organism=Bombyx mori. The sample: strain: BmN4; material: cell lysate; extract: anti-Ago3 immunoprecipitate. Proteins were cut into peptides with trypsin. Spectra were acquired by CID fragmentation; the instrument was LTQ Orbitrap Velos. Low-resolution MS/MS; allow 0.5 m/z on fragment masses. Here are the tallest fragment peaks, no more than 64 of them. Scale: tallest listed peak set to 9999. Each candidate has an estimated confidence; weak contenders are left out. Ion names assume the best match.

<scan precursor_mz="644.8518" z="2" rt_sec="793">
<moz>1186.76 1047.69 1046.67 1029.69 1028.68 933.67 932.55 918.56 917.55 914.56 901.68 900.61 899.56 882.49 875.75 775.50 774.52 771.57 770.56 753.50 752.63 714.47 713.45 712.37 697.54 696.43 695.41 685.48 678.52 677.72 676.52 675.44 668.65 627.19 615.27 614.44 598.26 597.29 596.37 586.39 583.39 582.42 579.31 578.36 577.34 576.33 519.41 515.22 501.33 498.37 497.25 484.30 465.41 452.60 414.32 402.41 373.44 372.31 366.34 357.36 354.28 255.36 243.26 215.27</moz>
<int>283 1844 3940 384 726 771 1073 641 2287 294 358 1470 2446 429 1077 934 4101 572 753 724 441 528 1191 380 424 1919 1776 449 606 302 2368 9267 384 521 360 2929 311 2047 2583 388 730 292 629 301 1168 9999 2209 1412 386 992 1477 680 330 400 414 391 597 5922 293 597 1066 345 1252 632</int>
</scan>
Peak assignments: 372.31 is y4; 519.41 is y5 +F; 576.33 is y6 +G; 675.44 is y7 +V; 774.52 is y8 +V; 875.75 is y9 +T; 932.55 is y10 +G; 1046.67 is y11 +N; 243.26 is b2 +IE; 357.36 is b3 +N; 414.32 is b4 +G; 515.22 is b5 +T; 614.44 is b6 +V; 713.45 is b7 +V; 770.56 is b8 +G; 917.55 is b9 +F; 354.28 is y4-18; 501.33 is y5-18; 914.56 is y10-18; 1028.68 is y11-18; 497.25 is b5-18; 596.37 is b6-18; 695.41 is b7-18; 696.43 is b7-17; 753.50 is b8-17; 899.56 is b9-18; 215.27 is a2; 586.39 is a6; 685.48 is a7; 373.44 is y4 13C; 577.34 is y6 13C; 615.27 is b6 13C; 676.52 is y7 13C; 697.54 is b7-17 13C; 714.47 is b7 13C; 775.50 is y8 13C; 900.61 is b9-18 13C; 918.56 is b9 13C; 933.67 is y10 13C; 1047.69 is y11 13C
Potential peptides:
1. IENGTVVGFPGAK (0.99)
PTMs: none
Elemental formula: C58H93N15O18
Theoretical neutral mass: 1287.6823 Da
Mass error: +5.2 ppm
Share of listed intensity explained: 86%
Cleavages seen: 8 of 12
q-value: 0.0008
Protein: glutamate dehydrogenase [NAD(P)(+)] (692939, Q2F5R4)
Protein positions: 349-361